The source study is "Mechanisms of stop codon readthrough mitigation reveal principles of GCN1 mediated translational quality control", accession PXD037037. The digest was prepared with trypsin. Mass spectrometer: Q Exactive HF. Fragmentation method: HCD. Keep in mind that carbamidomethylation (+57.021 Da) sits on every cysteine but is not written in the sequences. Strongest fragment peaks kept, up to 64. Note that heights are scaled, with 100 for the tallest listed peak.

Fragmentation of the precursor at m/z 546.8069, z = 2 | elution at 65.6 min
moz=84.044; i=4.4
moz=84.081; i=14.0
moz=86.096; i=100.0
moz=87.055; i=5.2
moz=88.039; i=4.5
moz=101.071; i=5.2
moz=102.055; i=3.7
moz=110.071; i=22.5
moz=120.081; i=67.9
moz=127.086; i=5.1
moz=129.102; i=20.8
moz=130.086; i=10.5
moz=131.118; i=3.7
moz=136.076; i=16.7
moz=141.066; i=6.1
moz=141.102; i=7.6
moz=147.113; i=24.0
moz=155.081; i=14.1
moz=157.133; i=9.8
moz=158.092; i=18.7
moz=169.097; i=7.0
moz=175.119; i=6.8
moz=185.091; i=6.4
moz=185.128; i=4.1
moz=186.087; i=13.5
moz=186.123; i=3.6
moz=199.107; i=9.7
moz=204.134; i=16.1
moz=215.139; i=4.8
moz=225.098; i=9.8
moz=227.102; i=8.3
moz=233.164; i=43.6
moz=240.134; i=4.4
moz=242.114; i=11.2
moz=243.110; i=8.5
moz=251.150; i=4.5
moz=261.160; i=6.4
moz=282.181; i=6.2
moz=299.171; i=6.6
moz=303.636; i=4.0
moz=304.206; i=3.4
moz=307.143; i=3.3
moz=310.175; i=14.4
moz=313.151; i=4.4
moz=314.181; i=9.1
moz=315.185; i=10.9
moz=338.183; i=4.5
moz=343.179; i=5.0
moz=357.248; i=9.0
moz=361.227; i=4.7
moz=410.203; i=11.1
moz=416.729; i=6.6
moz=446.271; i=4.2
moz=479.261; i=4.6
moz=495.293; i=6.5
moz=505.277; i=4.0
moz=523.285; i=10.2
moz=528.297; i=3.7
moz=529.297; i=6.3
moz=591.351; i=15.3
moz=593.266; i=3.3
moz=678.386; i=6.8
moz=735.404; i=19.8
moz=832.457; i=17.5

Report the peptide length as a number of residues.
10 residues long.

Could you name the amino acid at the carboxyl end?
Lysine, K.

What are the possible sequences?
LFPGSPAIYK (prob. 99%)

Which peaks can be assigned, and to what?
* 84.08 = immonium K-NH3
* 86.10 = immonium L/I
* 120.08 = immonium F
* 127.09 = PG-CO internal
* 129.10 = y1-H2O
* 130.09 = y1-NH3
* 136.08 = immonium Y
* 141.10 = PA-CO internal
* 147.11 = y1
* 155.08 = PG internal
* 157.13 = AI-CO internal
* 169.10 = PA internal
* 185.09 = SP internal
* 185.13 = AI internal
* 233.16 = a2
* 242.11 = PGS internal
* 261.16 = b2
* 282.18 = PAI internal
* 310.18 = y2
* 313.15 = GSPA internal
* 410.20 = PGSPA internal
* 416.73 = y8²⁺
* 523.29 = PGSPAI internal
* 591.35 = y5
* 678.39 = y6
* 735.40 = y7
* 832.46 = y8

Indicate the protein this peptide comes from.
RANBP2-like and GRIP domain-containing protein 1 (RGPD1, P0DJD0, Homo sapiens), residues 115 to 124; number of other genes with the same peptide: 6.